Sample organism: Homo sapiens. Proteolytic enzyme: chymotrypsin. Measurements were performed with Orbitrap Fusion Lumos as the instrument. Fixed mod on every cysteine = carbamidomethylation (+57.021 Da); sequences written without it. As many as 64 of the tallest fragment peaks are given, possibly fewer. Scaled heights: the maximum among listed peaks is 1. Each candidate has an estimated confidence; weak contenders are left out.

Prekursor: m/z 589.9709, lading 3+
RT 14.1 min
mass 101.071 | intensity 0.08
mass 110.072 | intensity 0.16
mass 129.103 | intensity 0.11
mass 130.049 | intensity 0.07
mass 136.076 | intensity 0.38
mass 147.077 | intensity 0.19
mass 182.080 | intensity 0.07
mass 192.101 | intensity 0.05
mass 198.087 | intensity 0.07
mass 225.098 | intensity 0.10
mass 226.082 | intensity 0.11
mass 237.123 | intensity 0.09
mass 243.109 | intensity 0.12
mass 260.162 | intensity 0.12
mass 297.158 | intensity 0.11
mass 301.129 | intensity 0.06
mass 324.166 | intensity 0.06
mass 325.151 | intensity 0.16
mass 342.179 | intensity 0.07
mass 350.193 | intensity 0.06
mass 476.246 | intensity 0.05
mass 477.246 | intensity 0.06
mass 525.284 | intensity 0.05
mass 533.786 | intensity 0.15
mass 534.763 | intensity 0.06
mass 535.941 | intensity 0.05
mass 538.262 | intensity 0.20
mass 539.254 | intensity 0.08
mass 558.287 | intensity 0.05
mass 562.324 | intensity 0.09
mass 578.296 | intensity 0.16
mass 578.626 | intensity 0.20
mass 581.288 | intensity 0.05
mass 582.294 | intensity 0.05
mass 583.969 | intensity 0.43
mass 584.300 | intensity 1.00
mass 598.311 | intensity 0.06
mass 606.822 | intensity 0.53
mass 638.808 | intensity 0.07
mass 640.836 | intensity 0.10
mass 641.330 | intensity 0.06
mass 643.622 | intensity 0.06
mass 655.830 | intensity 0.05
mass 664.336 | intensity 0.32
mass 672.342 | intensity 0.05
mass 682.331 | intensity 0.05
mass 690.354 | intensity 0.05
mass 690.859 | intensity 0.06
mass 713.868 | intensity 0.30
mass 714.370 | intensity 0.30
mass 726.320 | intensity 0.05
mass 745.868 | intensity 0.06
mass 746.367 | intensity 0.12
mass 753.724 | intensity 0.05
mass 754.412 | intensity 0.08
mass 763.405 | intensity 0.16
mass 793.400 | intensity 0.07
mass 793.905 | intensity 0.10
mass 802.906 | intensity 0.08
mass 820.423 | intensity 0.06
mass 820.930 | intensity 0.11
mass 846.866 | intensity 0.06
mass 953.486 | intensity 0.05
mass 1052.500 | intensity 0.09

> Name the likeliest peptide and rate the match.
1. QNVVDVREEHSSKLQ	99%

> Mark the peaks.
ion	m/z
a_1	101.071
immonium H	110.072
y_1-17	130.049
y_1	147.077
b_2-18	225.098
b_2-17	226.082
b_2	243.109
y_2	260.162
b_3-18	324.166
b_3-17	325.151
b_3	342.179
y_6(2+)	350.193
y_12(3+)	476.246
b_5-18	538.262
b_5-17	539.254
y_5	562.324
p-18(3+)	583.969
p-17(3+)	584.300
y_10-17(2+)	598.311
y_10(2+)	606.822
b_11-17(2+)	638.808
y_11-17(2+)	655.830
y_11(2+)	664.336
y_12(2+)	713.868
y_12(2+) 13C	714.370
b_13-18(2+)	745.868
b_13-17(2+)	746.367
y_13(2+)	763.405
b_14-17(2+)	802.906
y_14(2+)	820.423
y_14(2+) 13C	820.930
b_9-17	1052.500